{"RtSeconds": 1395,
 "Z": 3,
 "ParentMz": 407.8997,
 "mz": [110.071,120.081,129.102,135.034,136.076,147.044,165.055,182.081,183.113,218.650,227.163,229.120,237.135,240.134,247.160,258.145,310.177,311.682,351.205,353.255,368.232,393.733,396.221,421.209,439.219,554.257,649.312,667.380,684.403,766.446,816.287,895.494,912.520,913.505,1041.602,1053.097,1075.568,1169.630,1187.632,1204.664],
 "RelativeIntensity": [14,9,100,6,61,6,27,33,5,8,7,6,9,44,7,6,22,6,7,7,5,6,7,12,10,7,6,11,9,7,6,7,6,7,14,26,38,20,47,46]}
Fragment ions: 182.08 y1 +Y; 310.18 y2 +K; 439.22 y3 +E; 129.10 b2++ +KK; 684.40 b6; 912.52 b8 +VE; 421.21 y3-H2O; 353.26 b3-NH3; 667.38 b6-NH3; 766.45 b7-NH3; 895.49 b8-NH3; 229.12 int(EV); 240.13 int(EK-H2O); 258.15 int(EK); 136.08 imm. Y
First choice: KKLQGEVEKY (confidence 99%)
Formula: C55H92N14O17
Monoisotopic mass: 1220.6765 Da
Precursor error: +0.6 ppm
Explained intensity: 50%
Backbone bonds with an ion: 5 of 9
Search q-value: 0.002
Protein match: Prefoldin subunit 6 (PFDN6, O15212)
Organism: Homo sapiens
Residues the ladder does not order: L3-E6

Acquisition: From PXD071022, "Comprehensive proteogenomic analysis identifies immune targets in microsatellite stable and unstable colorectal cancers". Derived from Homo sapiens. The sample: material: primary tumor tissue (colon); clinical group: colorectal adenocarcinoma; extract: HLA class I peptides (W6/32 immunoprecipitation). No protease digestion was performed before the peptides were measured. MS instrument: Orbitrap Ascend.